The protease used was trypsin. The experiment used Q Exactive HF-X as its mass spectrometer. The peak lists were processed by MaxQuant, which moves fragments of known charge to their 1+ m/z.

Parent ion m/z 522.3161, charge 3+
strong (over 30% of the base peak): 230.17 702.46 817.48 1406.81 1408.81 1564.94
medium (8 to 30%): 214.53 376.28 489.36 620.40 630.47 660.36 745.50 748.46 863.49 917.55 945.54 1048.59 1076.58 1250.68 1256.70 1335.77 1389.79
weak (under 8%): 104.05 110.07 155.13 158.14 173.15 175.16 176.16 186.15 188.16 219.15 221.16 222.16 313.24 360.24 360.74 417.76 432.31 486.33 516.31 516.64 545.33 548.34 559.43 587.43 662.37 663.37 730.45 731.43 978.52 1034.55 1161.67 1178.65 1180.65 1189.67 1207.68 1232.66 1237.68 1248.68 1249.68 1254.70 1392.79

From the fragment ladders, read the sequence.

Neutral mass 1563.926 Da (precursor m/z 522.3161, 3+).

From the C-terminus, the y series, with water plus one proton (19.018) as its origin:
y1 376.28: +357.26 = K(+229.16)
y2 489.36: +113.08 = L/I
y3 620.40: +131.04 = M
y4 748.46: +128.06 = Q
y5 863.49: +115.03 = D
y6 978.52: +115.03 = D
From: last y ion; to: whole peptide (MH+); difference: 586.41 = K(+229.16) with the terminal +229.16

b series read N-terminus first; origin at a proton (1.007):
b1 587.43: +586.42 = K(+229.16) with the terminal +229.16
b2 702.46: +115.03 = D
b3 817.48: +115.02 = D
b4 945.54: +128.06 = Q
b5 1076.58: +131.04 = M
b6 1189.67: +113.09 = L/I
Spacing between the final b ion and MH+ minus water: 357.25 = K(+229.16)

(+229.16)-K(+229.16)DDQMLK(+229.16) matches; calculated mass 1563.926 Da. Telling L from I takes more than these masses.

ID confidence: confident, 99%
Fragment annotation: 104.05 [M immonium]; 230.17 [intact tag]; 376.28 [y1]; 489.36 [y2]; 516.31 [parent-H2O^3+]; 516.64 [parent-NH3^3+]; 559.43 [a1]; 587.43 [b1]; 620.40 [y3]; 702.46 [b2]; 730.45 [y4-H2O]; 731.43 [y4-NH3]; 748.46 [y4]; 817.48 [b3]; 863.49 [y5]; 917.55 [a4]; 945.54 [b4]; 978.52 [y6]; 1048.59 [a5]; 1076.58 [b5]; 1161.67 [a6]; 1189.67 [b6]; 1564.94 [parent]